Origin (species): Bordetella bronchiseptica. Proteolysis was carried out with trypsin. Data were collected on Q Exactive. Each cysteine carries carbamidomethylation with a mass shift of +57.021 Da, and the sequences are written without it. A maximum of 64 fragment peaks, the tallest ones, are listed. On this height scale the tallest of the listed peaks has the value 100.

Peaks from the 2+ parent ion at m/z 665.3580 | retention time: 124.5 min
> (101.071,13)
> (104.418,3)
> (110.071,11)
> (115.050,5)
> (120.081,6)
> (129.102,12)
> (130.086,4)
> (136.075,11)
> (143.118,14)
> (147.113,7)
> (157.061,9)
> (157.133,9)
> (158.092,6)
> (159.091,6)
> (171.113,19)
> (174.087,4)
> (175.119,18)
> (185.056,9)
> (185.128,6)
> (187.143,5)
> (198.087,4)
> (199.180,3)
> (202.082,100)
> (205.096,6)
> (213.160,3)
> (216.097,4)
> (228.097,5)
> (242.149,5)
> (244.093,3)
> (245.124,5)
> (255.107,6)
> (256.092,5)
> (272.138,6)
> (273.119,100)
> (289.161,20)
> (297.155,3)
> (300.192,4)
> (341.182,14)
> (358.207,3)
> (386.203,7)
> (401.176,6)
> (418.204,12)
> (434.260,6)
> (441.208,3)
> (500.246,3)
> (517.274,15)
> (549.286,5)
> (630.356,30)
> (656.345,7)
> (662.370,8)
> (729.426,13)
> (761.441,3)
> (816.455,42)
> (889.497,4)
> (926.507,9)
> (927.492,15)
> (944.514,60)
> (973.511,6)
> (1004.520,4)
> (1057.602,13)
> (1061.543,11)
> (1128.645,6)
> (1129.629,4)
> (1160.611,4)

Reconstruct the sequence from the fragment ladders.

The neutral mass calculated from the precursor m/z 665.3580 and charge 2+ is 1328.701 Da.

y series, C-terminal end first, starting from the mass of water plus a proton (19.018):
y1 175.119: +156.101 = R
y2 289.161: +114.042 = N
y3 418.204: +129.043 = E
y4 517.274: +99.070 = V
y5 630.356: +113.082 = L/I
y6 729.426: +99.070 = V
y7 816.455: +87.029 = S
y8 944.514: +128.059 = Q
y9 1057.602: +113.088 = L/I
y10 1128.645: +71.043 = A
Whole peptide (MH+) minus the last y ion: 201.06 = possibly N + S (order not shown)

b fragments, read from the N-terminus, starting with one proton (1.007):
b2 202.082: +201.075 = possibly N + S (order not shown)
b3 273.119: +71.037 = A
b4 386.203: +113.084 = L/I

Putting the steps together: (201.075 Da)ALQSVLVENR. This is not a full sequence. Read L as L or I.

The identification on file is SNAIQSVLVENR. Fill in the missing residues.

201.075: SN, 201.075 by calculation
The whole peptide comes to 1328.705 Da, against 1328.701 measured.

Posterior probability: 99%
Fragment annotation:
- 175.119: y1
- 289.161: y2
- 418.204: y3
- 517.274: y4
- 630.356: y5
- 729.426: y6
- 816.455: y7
- 944.514: y8
- 1057.602: y9
- 1128.645: y10
- 202.082: b2
- 273.119: b3
- 386.203: b4
- 158.092: y1-NH3
- 272.138: y2-NH3
- 401.176: y3-NH3
- 500.246: y4-NH3
- 926.507: y8-H2O
- 927.492: y8-NH3
- 185.056: b2-NH3
- 255.107: b3-H2O
- 256.092: b3-NH3
- 174.087: a2
- 245.124: a3
- 358.207: a4
- 157.133: internal AI-CO
- 185.128: internal AI
- 198.087: internal QS-H2O
- 213.160: internal VL
- 216.097: internal QS
- 242.149: internal IQ
- 244.093: internal EN
- 300.192: internal SVL
- 101.071: imm Q
Further peaks fit a co-eluting peptide: VAVGDQVLDTSVK, 2+, precursor 665.86. Ions: y1 147.113, b2 171.113, y4 434.260, y5 549.286, y6 662.370, y7 761.441, y8 889.497, y9 1004.520, y10 1061.543, y11 1160.611